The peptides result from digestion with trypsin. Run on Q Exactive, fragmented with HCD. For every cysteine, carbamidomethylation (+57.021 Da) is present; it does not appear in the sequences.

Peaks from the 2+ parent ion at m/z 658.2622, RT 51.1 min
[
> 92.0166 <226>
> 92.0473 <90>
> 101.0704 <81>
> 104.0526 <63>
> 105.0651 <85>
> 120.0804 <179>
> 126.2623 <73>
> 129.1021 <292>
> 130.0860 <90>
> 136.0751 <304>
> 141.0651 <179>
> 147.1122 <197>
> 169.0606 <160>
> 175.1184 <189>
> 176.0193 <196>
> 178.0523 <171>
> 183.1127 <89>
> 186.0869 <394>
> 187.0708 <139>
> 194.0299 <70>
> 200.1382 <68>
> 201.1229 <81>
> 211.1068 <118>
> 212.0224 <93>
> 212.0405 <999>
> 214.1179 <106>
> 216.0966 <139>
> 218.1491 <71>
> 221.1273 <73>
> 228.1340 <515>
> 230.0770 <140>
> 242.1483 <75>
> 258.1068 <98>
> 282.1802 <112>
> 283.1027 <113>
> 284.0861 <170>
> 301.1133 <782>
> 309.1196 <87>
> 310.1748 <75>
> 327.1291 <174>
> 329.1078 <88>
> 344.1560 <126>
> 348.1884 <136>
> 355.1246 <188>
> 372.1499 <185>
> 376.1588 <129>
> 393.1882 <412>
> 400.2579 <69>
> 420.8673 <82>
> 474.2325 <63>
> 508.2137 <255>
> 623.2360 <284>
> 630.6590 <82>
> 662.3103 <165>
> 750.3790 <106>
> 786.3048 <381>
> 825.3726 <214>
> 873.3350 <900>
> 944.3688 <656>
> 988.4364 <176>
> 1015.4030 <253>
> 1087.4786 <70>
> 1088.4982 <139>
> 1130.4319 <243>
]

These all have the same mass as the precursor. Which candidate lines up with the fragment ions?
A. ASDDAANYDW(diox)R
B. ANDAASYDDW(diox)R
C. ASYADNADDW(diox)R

B. Matches among the b and y ions: 3 for A, 12 for B and 4 for C.

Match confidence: fairly confident
Peak identities:
ion	m/z
y1	175.1184
y2	393.1882
y3	508.2137
y4	623.2360
y5	786.3048
y6	873.3350
y7	944.3688
y8	1015.4030
y9	1130.4319
b2	186.0869
b3	301.1133
b4	372.1499
y2-NH3	376.1588
b2-NH3	169.0606
b3-H2O	283.1027
b3-NH3	284.0861
b4-NH3	355.1246
a4	344.1560
DA internal	187.0708
ND internal	230.0770
DAA internal	258.1068
Imm-Y	136.0751